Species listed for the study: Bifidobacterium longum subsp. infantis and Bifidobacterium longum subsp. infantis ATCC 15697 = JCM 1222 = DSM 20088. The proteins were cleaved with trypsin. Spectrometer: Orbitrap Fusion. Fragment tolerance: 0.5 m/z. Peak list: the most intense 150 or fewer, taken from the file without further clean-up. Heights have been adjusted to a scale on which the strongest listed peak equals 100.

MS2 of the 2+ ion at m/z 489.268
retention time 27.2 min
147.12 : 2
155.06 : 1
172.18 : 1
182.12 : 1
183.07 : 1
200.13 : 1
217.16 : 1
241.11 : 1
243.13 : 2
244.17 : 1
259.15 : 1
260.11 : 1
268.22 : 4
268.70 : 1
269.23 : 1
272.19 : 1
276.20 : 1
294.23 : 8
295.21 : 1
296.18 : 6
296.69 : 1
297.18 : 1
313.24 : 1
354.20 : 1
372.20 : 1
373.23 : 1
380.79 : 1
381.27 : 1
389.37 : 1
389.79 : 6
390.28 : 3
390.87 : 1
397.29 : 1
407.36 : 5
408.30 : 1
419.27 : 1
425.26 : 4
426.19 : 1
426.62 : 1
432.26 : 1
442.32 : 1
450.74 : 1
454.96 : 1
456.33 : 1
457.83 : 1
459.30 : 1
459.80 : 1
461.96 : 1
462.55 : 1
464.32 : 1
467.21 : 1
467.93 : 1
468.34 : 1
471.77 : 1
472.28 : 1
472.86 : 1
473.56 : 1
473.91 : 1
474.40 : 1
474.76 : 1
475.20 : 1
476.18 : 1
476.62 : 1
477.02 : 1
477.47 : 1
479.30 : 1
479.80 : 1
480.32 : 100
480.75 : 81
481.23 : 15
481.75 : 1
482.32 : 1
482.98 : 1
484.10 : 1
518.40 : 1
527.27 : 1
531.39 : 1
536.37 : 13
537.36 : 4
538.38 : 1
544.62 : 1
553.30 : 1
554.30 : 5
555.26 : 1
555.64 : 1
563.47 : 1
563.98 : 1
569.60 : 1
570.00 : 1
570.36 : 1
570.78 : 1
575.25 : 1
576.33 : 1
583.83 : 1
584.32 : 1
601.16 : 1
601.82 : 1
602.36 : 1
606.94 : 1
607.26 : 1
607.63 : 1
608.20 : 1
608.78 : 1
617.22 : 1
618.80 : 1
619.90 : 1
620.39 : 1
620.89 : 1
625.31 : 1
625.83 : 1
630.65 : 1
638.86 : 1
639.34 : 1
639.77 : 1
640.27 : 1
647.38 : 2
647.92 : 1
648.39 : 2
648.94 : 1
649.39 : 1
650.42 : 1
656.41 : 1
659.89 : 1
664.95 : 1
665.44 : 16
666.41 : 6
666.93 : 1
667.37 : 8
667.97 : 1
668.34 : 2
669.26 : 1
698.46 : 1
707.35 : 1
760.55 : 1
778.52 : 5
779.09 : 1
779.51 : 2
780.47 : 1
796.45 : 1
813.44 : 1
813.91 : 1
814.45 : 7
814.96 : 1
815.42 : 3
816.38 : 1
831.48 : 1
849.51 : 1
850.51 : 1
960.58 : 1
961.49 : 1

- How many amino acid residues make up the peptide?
  8 amino acid residues.

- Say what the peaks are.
  294.23	y(2)
407.36	y(3)
536.37	y(4)
665.44	y(5)
778.52	y(6)
389.79	y(6)^2+
390.28	y(3)-NH3
647.38	y(5)-H2O
296.18	b(3)-NH3
554.30	b(5)-NH3
667.37	b(6)-NH3
814.45	b(7)-NH3
480.32	precursor-H2O^2+
408.30	y(3) iso1
537.36	y(4) iso1
555.26	b(5)-NH3 iso1

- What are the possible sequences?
  QAIEEIFK - 0.99